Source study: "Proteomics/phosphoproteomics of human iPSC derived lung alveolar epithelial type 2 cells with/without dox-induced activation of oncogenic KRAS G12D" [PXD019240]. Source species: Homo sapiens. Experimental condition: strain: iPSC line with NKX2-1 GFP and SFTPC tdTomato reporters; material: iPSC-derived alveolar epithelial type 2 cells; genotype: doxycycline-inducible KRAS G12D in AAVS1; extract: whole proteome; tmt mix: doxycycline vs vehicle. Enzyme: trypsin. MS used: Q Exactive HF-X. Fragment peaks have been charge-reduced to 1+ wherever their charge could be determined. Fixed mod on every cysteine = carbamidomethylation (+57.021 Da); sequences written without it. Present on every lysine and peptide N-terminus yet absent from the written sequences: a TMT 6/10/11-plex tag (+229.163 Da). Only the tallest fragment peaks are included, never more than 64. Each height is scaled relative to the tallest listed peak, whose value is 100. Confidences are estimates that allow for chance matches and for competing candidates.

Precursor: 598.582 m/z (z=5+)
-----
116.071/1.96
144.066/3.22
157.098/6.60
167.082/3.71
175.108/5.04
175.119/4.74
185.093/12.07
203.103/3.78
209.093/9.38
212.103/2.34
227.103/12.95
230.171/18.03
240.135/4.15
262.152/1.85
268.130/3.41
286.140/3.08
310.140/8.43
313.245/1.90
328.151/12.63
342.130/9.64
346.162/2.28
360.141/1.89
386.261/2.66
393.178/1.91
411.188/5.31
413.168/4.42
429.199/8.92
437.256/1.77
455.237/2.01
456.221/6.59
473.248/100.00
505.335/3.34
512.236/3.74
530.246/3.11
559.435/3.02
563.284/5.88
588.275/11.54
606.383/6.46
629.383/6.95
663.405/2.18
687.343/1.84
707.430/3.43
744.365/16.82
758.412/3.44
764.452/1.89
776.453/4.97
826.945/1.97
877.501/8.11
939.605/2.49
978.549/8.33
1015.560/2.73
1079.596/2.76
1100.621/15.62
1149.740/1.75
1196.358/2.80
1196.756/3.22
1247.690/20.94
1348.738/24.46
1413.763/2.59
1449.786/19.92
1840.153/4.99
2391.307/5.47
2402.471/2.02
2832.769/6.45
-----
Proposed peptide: KPPTGPLPPSKEPLKEK
Probability: 60%
Precursor neutral mass: 2987.874 Da
Fragment matches: 1840.153: y10, 2402.471: y16, 939.605: b5, 1149.740: b7, 707.430: b10-NH3++, 559.435: a1, 230.171: intact tag